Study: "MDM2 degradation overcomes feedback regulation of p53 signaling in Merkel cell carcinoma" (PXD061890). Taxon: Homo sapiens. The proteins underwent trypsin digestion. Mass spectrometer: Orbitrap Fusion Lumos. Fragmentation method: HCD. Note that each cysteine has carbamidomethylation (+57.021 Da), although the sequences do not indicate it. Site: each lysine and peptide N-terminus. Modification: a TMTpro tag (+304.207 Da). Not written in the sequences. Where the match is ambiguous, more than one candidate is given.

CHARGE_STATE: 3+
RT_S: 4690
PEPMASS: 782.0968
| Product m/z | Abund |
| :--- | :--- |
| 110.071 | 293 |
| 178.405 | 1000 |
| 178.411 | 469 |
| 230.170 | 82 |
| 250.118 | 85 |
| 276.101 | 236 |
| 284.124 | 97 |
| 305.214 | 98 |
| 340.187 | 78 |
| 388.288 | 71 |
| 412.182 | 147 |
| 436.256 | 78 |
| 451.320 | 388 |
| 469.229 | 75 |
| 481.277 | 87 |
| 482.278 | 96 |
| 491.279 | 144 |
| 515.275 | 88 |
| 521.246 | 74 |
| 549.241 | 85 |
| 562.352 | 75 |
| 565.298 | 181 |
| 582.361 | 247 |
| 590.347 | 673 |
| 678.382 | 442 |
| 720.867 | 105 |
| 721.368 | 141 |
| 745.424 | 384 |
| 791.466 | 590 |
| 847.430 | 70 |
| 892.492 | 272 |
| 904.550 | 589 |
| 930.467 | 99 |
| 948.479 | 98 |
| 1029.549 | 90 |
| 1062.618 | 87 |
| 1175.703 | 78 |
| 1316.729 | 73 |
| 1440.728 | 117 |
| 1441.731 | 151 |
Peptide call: MELIIPGEQHFYMK (confidence 0.99)
Monoisotopic mass: 2343.2616 Da
Precursor error: +3.0 ppm
Explained intensity: 55%
Bond coverage: 10 of 13
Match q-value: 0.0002
Precursor neutral mass: 2343.269 Da
Stretches of unproven order: P6-Q9
Interpreted peaks: 110.071 imm. H; 284.124 int PGE; 305.214 whole tag; 412.182 int PGEQ; 436.256 b1; 451.320 y1; 515.275 y5^2+; 549.241 int PGEQH; 565.298 b2; 582.361 y2; 678.382 b3; 720.867 y9^2+; 721.368 y9^2+ isotope; 745.424 y3; 791.466 b4; 892.492 y4; 904.550 b5; 1029.549 y5; 1440.728 y9; 1441.731 y9 isotope